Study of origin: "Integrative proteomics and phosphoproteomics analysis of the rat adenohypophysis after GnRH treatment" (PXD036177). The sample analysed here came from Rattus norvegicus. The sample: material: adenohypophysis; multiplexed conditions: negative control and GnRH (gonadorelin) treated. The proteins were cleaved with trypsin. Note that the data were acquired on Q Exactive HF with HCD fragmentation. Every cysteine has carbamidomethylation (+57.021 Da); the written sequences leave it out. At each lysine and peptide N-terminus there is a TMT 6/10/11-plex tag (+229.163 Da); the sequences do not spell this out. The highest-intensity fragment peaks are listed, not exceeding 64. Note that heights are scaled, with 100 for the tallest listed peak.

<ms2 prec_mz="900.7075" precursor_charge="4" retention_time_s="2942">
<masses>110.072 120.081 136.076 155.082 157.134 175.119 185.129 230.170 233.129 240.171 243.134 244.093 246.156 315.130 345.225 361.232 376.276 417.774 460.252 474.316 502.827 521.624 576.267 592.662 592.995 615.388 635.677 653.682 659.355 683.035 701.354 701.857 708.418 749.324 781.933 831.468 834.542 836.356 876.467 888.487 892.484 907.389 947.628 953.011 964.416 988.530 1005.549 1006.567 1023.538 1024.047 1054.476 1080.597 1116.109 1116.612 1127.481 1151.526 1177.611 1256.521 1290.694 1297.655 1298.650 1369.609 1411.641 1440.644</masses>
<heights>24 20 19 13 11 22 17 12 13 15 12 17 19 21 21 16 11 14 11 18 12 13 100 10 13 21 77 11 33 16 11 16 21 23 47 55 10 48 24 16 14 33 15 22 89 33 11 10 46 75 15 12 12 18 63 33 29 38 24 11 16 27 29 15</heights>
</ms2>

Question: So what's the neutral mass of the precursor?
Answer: M = (m/z − 1.00728) × 4 = 3598.801 Da.

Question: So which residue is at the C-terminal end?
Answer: Arginine (R).

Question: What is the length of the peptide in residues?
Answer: The peptide has 33 residues.

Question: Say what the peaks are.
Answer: 964.416 is y9; 1024.047 is b19++; 1127.481 is y10; 831.468 is b15++; 836.356 is y7; 781.933 is b14++; 1256.521 is y11; 907.389 is y8; 988.530 is b18++; 1369.609 is y12; 110.072 is immonium H; 749.324 is y6; 175.119 is y1; 953.011 is b17++; 345.225 is y3; 315.130 is NEA internal; 615.388 is b11++; 708.418 is b13++; 136.076 is immonium Y; 246.156 is y2; 1116.612 is b21++ 13C; 474.316 is b7++; 185.129 is AL internal; 244.093 is NE internal; 888.487 is b16++; 361.232 is b5++; 947.628 is b7; 1440.644 is y13; 417.774 is b6++; 155.082 is GP internal; 502.827 is b8++; 243.134 is LE internal; 230.170 is cleaved tag; 1080.597 is b20++; 1116.109 is b21++; 157.134 is AL-CO internal; 460.252 is y4; 834.542 is b6

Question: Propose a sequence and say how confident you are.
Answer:
1. ILGAHILGPGAGEM(+15.99)VNEAALALEYGASCEDVAR (0.99)
Likely interfering peptide: LFQEEFPGIPYPPDAAVECHR (3+, m/z 901.12): 876.467 is b5; 1023.538 is b6; 1054.476 is y9; 1151.526 is y10; 1177.611 is b8; 1290.694 is b9; 1411.641 is y12